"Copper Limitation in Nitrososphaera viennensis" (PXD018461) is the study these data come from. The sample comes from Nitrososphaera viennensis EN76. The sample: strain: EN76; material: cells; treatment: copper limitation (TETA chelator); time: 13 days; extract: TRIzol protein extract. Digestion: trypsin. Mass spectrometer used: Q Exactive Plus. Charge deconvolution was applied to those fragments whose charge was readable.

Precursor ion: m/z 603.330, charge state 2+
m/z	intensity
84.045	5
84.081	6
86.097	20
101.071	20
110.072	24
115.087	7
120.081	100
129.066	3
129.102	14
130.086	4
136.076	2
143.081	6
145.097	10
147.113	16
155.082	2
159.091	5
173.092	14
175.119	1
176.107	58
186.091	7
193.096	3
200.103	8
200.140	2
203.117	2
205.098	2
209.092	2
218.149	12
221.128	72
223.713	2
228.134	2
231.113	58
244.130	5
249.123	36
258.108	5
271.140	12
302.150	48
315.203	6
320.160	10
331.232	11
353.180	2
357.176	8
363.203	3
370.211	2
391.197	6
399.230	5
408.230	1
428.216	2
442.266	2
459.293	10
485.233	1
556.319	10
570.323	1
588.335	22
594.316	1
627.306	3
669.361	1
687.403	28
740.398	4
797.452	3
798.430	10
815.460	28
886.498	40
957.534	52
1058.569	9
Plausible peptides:
  FTAAQVEQLAK (99%)
Molecular formula: C54H88N14O17
Monoisotopic mass: 1204.6452 Da
Explained intensity: 83%
Bonds covered: 9 of 10
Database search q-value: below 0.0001
Measured neutral mass: 1204.645 Da
Residues the ladder does not order: F1-T2
Fragment matches: 84.045 -> imm(E-H2O); 84.081 -> imm(K-NH3); 86.097 -> imm(L/I); 101.071 -> imm(Q); 115.087 -> AA-CO internal; 120.081 -> imm(F); 129.102 -> y1-H2O; 130.086 -> y1-NH3; 143.081 -> AA internal; 145.097 -> TA-CO internal; 147.113 -> y1; 155.082 -> TA-H2O internal; 173.092 -> TA internal; 200.103 -> AQ internal; 200.140 -> y2-H2O; 218.149 -> y2; 221.128 -> a2; 228.134 -> QV internal; 231.113 -> b2-H2O; 244.130 -> TAA internal; 249.123 -> b2; 258.108 -> EQ internal; 271.140 -> AAQ internal; 302.150 -> b3-H2O; 320.160 -> b3; 331.232 -> y3; 357.176 -> QVE internal; 363.203 -> a4; 370.211 -> AAQV internal; 391.197 -> b4; 399.230 -> y7-H2O 2+; 408.230 -> y7 2+; 428.216 -> AQVE internal; 442.266 -> y4-NH3; 459.293 -> y4; 485.233 -> QVEQ internal; 570.323 -> y5-H2O; 588.335 -> y5; 687.403 -> y6; 797.452 -> y7-H2O; 798.430 -> y7-NH3; 815.460 -> y7; 886.498 -> y8; 957.534 -> y9